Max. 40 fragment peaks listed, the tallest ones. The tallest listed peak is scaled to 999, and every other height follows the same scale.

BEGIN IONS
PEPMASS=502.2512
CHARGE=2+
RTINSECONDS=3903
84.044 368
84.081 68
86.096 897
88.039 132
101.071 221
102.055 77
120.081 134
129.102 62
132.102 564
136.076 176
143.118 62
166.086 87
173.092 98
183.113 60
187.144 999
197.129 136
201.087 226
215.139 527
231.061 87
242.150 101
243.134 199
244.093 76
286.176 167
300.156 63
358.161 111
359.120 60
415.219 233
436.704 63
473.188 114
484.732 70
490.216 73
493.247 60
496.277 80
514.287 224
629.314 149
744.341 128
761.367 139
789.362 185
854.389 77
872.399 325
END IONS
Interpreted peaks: imm. E-18 84.04; imm. L/I 86.10; imm. D 88.04; imm. Q 101.07; imm. E 102.06; y(1) 132.10; AE-28 internal 173.09; a(2) 187.14; b(2)-18 197.13; AE internal 201.09; b(2) 215.14; DD internal 231.06; y(2)-18 242.15; y(2)-17 243.13; DQ internal 244.09; b(3) 286.18; AEV internal 300.16; y(3)-17 358.16; DDQ internal 359.12; b(4) 415.22; y(4)-17 473.19; y(4) 490.22; precursor-18^2 493.25; b(5)-18 496.28; b(5) 514.29; b(6) 629.31; b(7) 744.34; y(7) 789.36; b(8)-18 854.39; b(8) 872.40
Rank 1: TLAEVDDQL, 0.99
Bonds covered: 7 of 8; Protein match: Nuclear pore complex protein Nup133 (NUP133, Q8WUM0); Residues: 97-105; Residues the ladder does not order: T1-L2

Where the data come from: The sample originates from Homo sapiens. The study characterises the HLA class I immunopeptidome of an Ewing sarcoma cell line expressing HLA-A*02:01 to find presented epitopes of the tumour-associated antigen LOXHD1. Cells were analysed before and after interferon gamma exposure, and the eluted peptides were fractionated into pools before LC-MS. Sample conditions: run type: fraction series; strain: SK-N-MC expressing HLA-A*02:01; material: cells; health: Ewing sarcoma; treatment: interferon gamma; dose: 100 IU/mL; time: 24 h; extract: HLA class I peptides (bb7.2 immunoprecipitation); fraction: 7. No protease was used to prepare these peptides. Measured on Orbitrap Fusion (HCD).